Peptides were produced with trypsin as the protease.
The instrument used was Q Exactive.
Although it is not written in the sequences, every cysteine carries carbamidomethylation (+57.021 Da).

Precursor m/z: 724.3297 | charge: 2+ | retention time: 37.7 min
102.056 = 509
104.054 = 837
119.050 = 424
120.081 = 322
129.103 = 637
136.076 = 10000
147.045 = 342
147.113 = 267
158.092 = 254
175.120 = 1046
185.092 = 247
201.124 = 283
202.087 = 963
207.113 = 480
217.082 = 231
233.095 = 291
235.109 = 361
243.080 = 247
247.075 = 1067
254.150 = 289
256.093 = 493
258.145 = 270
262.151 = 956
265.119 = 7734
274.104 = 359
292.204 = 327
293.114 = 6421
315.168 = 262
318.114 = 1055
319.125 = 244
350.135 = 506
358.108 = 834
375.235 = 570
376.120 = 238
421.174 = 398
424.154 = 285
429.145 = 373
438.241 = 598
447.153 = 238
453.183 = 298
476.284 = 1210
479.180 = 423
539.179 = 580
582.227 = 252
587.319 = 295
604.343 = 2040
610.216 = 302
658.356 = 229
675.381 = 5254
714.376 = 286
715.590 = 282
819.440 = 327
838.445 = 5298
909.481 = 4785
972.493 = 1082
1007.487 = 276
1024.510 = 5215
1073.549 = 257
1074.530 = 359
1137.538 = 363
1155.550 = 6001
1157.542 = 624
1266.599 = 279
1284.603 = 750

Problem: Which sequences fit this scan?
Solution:
1. YEMDAYAQTLSR [confident]

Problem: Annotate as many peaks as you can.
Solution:
| m/z | ion |
|---|---|
| 102.056 | E immonium |
| 104.054 | M immonium |
| 136.076 | Y immonium |
| 158.092 | y1-NH3 |
| 175.120 | y1 |
| 201.124 | LS internal |
| 207.113 | AY-CO internal |
| 235.109 | AY internal |
| 247.075 | MD internal |
| 262.151 | y2 |
| 265.119 | a2 |
| 293.114 | b2 |
| 318.114 | MDA internal |
| 350.135 | DAY internal |
| 358.108 | EMD-H2O internal |
| 375.235 | y3 |
| 376.120 | EMD internal |
| 421.174 | DAYA internal |
| 424.154 | b3 |
| 447.153 | EMDA internal |
| 476.284 | y4 |
| 539.179 | b4 |
| 582.227 | a5 |
| 587.319 | y5-NH3 |
| 604.343 | y5 |
| 610.216 | b5 |
| 658.356 | y6-NH3 |
| 675.381 | y6 |
| 838.445 | y7 |
| 909.481 | y8 |
| 1007.487 | y9-NH3 |
| 1024.510 | y9 |
| 1137.538 | y10-H2O |
| 1155.550 | y10 |
| 1284.603 | y11 |